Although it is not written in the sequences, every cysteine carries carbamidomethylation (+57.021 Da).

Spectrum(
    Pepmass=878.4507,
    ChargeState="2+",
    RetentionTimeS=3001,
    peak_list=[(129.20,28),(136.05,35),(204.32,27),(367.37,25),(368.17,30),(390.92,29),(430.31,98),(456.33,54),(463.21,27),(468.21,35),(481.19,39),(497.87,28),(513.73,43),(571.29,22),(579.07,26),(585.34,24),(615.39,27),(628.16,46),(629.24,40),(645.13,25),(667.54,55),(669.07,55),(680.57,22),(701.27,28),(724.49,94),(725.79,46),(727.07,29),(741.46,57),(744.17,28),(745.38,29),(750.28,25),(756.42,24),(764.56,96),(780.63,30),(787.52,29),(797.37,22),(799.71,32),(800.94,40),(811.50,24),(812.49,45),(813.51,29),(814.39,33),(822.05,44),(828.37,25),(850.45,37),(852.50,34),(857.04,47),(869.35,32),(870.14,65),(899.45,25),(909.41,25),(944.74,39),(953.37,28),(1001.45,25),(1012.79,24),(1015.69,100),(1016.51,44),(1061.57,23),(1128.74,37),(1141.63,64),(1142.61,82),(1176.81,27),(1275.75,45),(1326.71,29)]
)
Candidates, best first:
#1 IDHDFIASLEGKPEGK, near certain
Theoretical neutral mass: 1754.8839 Da; Error: +1.7 ppm; Share of listed intensity explained: 38%; Bonds covered: 10 of 15; Residues the ladder does not order: H3-D4, L9-E10, G11-K12, P13-E14, G15-K16
Labelled peaks: 129.20 (y1-H2O) | 204.32 (y2) | 430.31 (y4) | 463.21 (b4-H2O) | 481.19 (b4) | 615.39 (y6) | 741.46 (b6) | 764.56 (y14²⁺) | 812.49 (b7) | 813.51 (b7 iso1) | 822.05 (y15²⁺) | 869.35 (prec-H2O²⁺) | 899.45 (b8) | 944.74 (y9) | 1015.69 (y10) | 1016.51 (y10 iso1) | 1128.74 (y11) | 1141.63 (b10) | 1275.75 (y12) | 1326.71 (b12)

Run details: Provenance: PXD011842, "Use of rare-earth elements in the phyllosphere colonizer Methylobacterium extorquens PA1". The sample was sourced from Methylorubrum extorquens PA1. Recorded for this sample: strain: PA1; material: bacterial cells; setting: in planta (Arabidopsis thaliana phyllosphere). The digesting enzyme was trypsin. Fragmentation was carried out by HCD, with Orbitrap Fusion as the instrument. Fragment tolerance: 0.5 m/z.